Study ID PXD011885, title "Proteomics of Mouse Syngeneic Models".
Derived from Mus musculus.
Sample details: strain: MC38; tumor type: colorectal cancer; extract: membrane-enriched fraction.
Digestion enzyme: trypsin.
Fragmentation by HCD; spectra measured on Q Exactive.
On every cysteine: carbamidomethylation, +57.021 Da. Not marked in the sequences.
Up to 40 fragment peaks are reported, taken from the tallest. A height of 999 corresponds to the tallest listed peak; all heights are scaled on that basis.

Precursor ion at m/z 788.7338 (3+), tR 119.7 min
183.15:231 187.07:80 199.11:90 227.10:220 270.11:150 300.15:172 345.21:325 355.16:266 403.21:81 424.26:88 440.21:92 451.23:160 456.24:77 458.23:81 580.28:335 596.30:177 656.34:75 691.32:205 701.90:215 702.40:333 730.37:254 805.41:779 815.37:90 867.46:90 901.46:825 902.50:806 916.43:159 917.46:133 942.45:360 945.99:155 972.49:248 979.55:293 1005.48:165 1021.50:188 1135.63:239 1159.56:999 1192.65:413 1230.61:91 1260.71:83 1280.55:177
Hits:
1. YMNSLLIGELAPEQPSFEPTK | 90%
Monoisotopic mass: 2363.1719 Da; Mass error: +3.2 ppm; Share of listed intensity explained: 36%; Protein match: Acyl-CoA (8-3)-desaturase (Fads1, Q920L1); Residues: 87-107; Organism: Mus musculus; Order not fixed by the main ion series: Y1-E9, P12-Q14, P15-E18, P19-K21
Ions assigned: 300.15 internal-IGE, 345.21 y3, 355.16 internal-PEQ, 403.21 y7^2+, 456.24 y4-H2O, 458.23 y8-H2O^2+, 580.28 y10^2+, 805.41 y7, 916.43 y8-NH3, 1021.50 b9, 1159.56 y10, 1230.61 y11
Likely interfering peptide: LVATDGAFSMDGDIAPLQDICR [z=3] - 691.32 y5, 901.46 y7, 972.49 y8, 1280.55 b13